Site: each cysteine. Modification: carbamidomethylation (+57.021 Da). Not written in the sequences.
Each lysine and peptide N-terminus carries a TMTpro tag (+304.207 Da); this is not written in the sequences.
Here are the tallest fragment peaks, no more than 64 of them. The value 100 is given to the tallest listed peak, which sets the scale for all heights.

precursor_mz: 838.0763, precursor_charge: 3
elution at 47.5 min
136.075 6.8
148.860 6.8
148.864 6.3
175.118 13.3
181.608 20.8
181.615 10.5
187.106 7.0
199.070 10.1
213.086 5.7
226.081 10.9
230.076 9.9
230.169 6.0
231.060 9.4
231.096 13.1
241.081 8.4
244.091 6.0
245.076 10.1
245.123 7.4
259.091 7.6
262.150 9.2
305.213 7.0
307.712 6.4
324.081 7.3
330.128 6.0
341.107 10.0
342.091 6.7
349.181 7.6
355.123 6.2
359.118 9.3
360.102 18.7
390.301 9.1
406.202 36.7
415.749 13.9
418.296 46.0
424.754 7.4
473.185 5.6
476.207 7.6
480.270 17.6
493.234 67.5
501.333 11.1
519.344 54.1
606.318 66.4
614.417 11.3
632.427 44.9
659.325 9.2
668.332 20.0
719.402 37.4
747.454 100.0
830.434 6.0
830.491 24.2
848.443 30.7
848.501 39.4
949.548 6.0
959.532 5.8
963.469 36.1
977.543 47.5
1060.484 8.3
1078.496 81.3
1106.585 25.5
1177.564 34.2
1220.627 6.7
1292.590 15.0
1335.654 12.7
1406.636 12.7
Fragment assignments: 175.118 -> y1 +R, 262.150 -> y2 +S, 349.181 -> y3 +S, 406.202 -> y4 +G, 493.234 -> y5 +S, 606.318 -> y6 +L, 719.402 -> y7 +I, 848.443 -> y8 +E, 963.469 -> y9 +D, 1078.496 -> y10 +D, 1177.564 -> y11 +V, 1292.590 -> y12 +D, 1406.636 -> y13 +N, 418.296 -> b1 +L, 519.344 -> b2 +T, 632.427 -> b3 +L, 747.454 -> b4 +D, 848.501 -> b5 +T, 977.543 -> b6 +E, 1106.585 -> b7 +E, 1220.627 -> b8 +N, 1335.654 -> b9 +D, 245.123 -> y2-NH3, 476.207 -> y5-NH3, 830.434 -> y8-H2O, 1060.484 -> y10-H2O, 501.333 -> b2-H2O, 614.417 -> b3-H2O, 830.491 -> b5-H2O, 959.532 -> b6-H2O, 390.301 -> a1, 949.548 -> a6, 213.086 -> int(TE-H2O), 226.081 -> int(EN-H2O), 230.076 -> int(ND), 231.060 -> int(DD), 231.096 -> int(TE), 241.081 -> int(EE-H2O), 244.091 -> int(EN), 245.076 -> int(DE), 259.091 -> int(EE), 330.128 -> int(DVD), 341.107 -> int(END-H2O), 342.091 -> int(DDE-H2O), 359.118 -> int(END), 360.102 -> int(DDE), 473.185 -> int(DDEI), 305.213 -> cleaved tag
Peptide matches:
#1 LTLDTEENDVDDEILSGSSR (confident)
Chemical formula: C97[13C]7H171N25[15N]2O44
Precursor mass error: -3.1 ppm
Bond coverage: 19 of 19
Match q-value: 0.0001
Protein match: Zinc finger C3H1 domain-containing protein (ZFC3H1, O60293)
Residues: 1022-1041

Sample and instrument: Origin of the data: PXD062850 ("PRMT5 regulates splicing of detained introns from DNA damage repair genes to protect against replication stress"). The sample was prepared from Homo sapiens. Sample details: material: Merkel cell carcinoma cells. Proteolysis was carried out with trypsin. The fragmentation method was HCD, and the measurements were made on Orbitrap Eclipse.